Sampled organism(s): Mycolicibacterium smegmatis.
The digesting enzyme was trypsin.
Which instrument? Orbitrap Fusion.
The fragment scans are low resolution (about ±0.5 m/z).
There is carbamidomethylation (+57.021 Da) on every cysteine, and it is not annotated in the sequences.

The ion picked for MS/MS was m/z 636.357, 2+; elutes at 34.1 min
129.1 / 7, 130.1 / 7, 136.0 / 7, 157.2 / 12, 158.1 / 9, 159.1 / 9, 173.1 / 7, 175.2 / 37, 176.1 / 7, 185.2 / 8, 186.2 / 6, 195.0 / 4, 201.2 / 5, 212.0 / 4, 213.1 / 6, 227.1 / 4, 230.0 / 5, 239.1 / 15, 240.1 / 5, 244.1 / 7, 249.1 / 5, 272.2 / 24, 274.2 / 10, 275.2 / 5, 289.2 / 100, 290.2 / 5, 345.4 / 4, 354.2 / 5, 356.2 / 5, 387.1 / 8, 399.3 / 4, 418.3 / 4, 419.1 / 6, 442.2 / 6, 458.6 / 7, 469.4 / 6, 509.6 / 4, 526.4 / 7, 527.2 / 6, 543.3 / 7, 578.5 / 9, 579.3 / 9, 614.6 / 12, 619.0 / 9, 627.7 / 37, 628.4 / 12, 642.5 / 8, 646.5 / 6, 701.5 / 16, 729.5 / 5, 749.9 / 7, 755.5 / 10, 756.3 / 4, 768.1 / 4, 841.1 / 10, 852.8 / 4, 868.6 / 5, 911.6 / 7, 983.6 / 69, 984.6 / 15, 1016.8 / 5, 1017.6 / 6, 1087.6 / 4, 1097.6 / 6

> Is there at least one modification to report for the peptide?
No modifications to list.

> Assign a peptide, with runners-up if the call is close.
#1 VRDTVAILDNR (0.99)

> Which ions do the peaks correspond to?
175.2 y1 +R, 289.2 y2 +N, 701.5 y6, 642.5 b6, 755.5 b7 +I, 868.6 b8 +L, 983.6 b9 +D, 1097.6 b10 +N, 157.2 y1-H2O, 272.2 y2-NH3, 387.1 y3-NH3, 239.1 b2-NH3, 354.2 b3-NH3, 627.7 precursor-H2O++, 756.3 b7 13C, 984.6 b9 13C

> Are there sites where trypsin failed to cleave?
The number of missed sites is 1: after R2.